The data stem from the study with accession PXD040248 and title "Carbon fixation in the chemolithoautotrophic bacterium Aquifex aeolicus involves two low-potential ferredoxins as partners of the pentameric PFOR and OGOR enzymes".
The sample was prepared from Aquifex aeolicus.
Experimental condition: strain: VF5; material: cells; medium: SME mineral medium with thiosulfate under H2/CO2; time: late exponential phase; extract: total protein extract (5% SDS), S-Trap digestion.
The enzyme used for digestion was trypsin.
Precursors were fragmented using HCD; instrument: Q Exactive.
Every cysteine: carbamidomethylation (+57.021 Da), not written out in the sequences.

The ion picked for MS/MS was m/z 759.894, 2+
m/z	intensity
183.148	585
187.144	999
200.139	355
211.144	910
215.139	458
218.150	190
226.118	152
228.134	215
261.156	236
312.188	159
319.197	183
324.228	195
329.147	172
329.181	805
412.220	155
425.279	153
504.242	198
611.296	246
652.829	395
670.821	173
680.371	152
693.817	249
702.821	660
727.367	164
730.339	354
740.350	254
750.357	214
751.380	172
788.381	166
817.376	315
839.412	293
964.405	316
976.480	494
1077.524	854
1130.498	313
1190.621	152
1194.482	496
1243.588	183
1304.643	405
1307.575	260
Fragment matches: a2 = 187.144 | y2-H2O = 200.139 | b2 = 215.139 | y2 = 218.150 | IN internal = 228.134 | y3 = 319.197 | b3 = 329.181 | y5 = 611.296 | y11++ = 652.829 | b6 = 680.371 | y6 = 740.350 | p-NH3++ = 751.380 | y7 = 839.412 | y8 = 976.480 | y9 = 1077.524 | y10 = 1190.621 | y11 = 1304.643
Candidates, best first:
- TINITHVEYETAK (0.99)
Formula: C67H107N17O23 | Calculated mass: 1517.7726 Da | Intensity explained: 49% | Observed mass: 1517.773 Da | Specificity: one end was not made by the enzyme | Residues whose order the peaks leave open: T1-I2, Y9-E10, A12-K13